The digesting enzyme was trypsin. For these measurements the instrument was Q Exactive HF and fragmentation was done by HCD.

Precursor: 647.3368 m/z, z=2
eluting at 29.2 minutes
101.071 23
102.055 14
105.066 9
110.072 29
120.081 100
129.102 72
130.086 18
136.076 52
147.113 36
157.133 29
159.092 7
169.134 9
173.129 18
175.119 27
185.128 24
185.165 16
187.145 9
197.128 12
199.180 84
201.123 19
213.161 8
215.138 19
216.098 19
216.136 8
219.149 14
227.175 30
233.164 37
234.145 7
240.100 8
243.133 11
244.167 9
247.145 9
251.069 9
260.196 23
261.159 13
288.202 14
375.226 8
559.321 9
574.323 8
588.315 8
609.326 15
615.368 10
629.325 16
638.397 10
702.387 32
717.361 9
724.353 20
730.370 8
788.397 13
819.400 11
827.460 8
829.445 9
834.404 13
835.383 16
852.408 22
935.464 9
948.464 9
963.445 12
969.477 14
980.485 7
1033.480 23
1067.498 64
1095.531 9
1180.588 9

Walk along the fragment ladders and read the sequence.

The precursor ion at m/z 647.3368 carries charge 2+, so its neutral mass is 1292.659 Da.

y ions read from the C-terminal end; the starting point is water plus a proton (19.018):
y1 147.113: +128.095 = K
y2 260.196: +113.083 = L/I
y3 375.226: +115.030 = D
y5 609.326: +234.100 = a gap that could be A + Y, or F + S, or H + P
y6 724.353: +115.027 = D
y7 852.408: +128.055 = Q
y8 980.485: +128.077 = Q
y9 1067.498: +87.013 = S
y10 1180.588: +113.090 = L/I
End of the y ladder to MH+: 113.08 = L/I

Combined: LLSQQD<234.100>DLK. These steps give only the mass of each gap. L is written for L/I.

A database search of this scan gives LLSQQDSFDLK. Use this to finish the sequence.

The gap of 234.100 is SF, calculated 234.100.
The whole peptide comes to 1292.661 Da, against 1292.659 measured.

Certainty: 0.99
Assignments:
101.071  Imm-Q
120.081  Imm-F
129.102  y1-H2O
130.086  y1-NH3
147.113  y1
199.180  a2
227.175  b2
260.196  y2
375.226  y3
609.326  y5
724.353  y6
834.404  y7-H2O
835.383  y7-NH3
852.408  y7
963.445  y8-NH3
980.485  y8
1067.498  y9
1180.588  y10